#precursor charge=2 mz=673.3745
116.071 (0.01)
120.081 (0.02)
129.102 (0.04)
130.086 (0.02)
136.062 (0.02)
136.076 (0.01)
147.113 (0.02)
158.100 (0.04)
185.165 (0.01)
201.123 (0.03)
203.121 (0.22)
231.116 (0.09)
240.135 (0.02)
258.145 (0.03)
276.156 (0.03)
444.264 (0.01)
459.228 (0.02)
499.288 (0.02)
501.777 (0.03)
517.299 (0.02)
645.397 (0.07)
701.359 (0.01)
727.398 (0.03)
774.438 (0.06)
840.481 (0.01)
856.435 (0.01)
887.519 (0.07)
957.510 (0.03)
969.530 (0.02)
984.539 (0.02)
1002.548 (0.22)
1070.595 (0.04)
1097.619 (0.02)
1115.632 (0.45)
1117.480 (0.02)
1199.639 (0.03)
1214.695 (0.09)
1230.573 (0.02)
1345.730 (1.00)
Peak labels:
y_1 147.113
y_2 276.156
y_4 517.299
y_5 645.397
y_6 774.438
y_7 887.519
y_7 2+ 444.264
y_8 1002.548
y_8 2+ 501.777
y_9 1115.632
y_10 1214.695
b_2 231.116
b_4 459.228
b_6 701.359
b_8 957.510
b_9 1070.595
b_10 1199.639
y_1-H2O 129.102
y_1-NH3 130.086
y_2-H2O 258.145
y_4-H2O 499.288
y_8-H2O 984.539
y_9-H2O 1097.619
a_2 203.121
Possible sequences:
1) MVIDLEKQIEK 99%
Molecular formula: C59H104N14O19S | Theoretical neutral mass: 1344.7323 Da | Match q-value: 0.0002 | Taxon: Homo sapiens

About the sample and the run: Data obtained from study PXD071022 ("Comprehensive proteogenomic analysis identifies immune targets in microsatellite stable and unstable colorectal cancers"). Organism of origin: Homo sapiens. The peptides were not produced by a protease digestion step. Acquisition was done on Orbitrap Ascend.